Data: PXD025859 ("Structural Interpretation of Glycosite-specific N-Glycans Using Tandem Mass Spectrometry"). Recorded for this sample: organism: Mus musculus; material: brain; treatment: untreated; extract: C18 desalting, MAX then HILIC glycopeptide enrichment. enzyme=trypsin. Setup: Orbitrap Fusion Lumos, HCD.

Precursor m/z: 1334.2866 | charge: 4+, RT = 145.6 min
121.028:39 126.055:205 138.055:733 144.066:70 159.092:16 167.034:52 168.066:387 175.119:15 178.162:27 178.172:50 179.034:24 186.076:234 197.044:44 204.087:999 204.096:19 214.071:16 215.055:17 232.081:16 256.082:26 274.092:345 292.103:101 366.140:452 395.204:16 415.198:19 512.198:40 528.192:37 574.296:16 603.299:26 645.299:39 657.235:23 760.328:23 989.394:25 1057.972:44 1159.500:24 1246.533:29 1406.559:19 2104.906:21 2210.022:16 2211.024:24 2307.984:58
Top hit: LDWLGNC[Carbamidomethyl]SGLNDDSYGYR, glycosylated (about 3227 Da of glycan, composition uncertain), taking the precursor as the M+2 isotope peak
Probability correct: 90%
Identified fragments:
121.028 39 unknown
126.055 205 unknown
138.055 733 HexNAc fragment
144.066 70 HexNAc fragment
159.092 16 imm(W)
167.034 52 unknown
168.066 387 HexNAc-2H2O
175.119 15 y1
178.162 27 unknown
178.172 50 unknown
179.034 24 unknown
186.076 234 HexNAc-H2O
197.044 44 unknown
204.087 999 HexNAc
204.096 19 unknown
214.071 16 unknown
215.055 17 unknown
232.081 16 unknown
256.082 26 unknown
274.092 345 NeuAc-H2O
292.103 101 NeuAc
366.140 452 HexHexNAc
395.204 16 y3
415.198 19 b3
512.198 40 HexHexNAcFuc
528.192 37 Hex2HexNAc
574.296 16 unknown
603.299 26 unknown
645.299 39 y5
657.235 23 HexHexNAcNeuAc
760.328 23 y6
989.394 25 y8
1057.972 44 unknown
1159.500 24 y10
1246.533 29 y11
1406.559 19 y12
2104.906 21 Y0
2210.022 16 unknown
2211.024 24 unknown
2307.984 58 Y1